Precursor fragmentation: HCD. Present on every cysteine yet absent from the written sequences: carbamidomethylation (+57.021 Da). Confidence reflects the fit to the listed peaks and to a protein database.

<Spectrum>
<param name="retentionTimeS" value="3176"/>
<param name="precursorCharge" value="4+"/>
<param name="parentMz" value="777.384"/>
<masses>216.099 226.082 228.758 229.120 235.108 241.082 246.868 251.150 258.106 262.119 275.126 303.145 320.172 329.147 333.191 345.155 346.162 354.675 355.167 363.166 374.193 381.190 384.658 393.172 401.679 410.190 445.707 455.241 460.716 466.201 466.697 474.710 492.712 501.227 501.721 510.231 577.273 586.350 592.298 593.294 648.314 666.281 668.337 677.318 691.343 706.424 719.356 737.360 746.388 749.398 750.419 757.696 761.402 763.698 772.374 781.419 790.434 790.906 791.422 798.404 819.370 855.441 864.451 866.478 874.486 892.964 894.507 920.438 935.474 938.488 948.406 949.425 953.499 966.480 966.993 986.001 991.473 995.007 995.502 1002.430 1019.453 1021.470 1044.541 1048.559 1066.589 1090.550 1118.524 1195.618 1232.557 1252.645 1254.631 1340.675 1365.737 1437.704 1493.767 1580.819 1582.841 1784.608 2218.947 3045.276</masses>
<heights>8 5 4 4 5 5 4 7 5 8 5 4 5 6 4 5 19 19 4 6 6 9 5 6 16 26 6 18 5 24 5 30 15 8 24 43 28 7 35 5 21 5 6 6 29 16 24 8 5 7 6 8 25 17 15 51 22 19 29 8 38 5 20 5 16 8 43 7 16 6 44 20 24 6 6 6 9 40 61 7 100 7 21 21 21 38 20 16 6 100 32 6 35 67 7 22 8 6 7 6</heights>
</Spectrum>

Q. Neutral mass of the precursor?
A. First m/z − 1.00728, then × 4: 3105.507 Da.

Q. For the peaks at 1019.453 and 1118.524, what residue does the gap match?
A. The residue mass of valine (V) is 99.068, which matches the gap of 99.071.

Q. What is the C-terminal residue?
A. W, tryptophan.

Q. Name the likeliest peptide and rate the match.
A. YRQENQEAVGGFFSQIGELYVVHHLW
Certainty: confident

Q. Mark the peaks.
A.
216.099	internal-SQ
235.108	internal-FS
251.150	internal-HL
258.106	internal-QE
262.119	internal-GGF
275.126	internal-HH
303.145	b2-NH3+
320.172	b2+
329.147	internal-QEA
345.155	internal-FSQ-H2O
346.162	b5++
363.166	internal-FSQ
374.193	internal-VHH
401.679	b6-NH3++
410.190	b6++
455.241	y3+
466.201	b7-NH3++
474.710	b7++
501.227	b8-H2O++
501.721	b8-NH3++
510.231	b8++
577.273	b4+
592.298	y4+
790.434	y6+
790.906	y13++
819.370	b6+
855.441	y14-H2O++
864.451	y14++
948.406	b7+
953.499	y7+
966.480	y16++
986.001	y17-H2O++
995.007	y17++
995.502	y17++ 13C
1002.430	b8-NH3+
1019.453	b8+
1044.541	y18++
1066.589	y8+
1118.524	b9+
1195.618	y9+
1232.557	b11+
1252.645	y10+
1365.737	y11+
1493.767	y12+
1580.819	y13+

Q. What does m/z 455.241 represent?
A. The peak at m/z 455.241 comes from y3+, that is, the last 3 residues (HLW), charge 1+.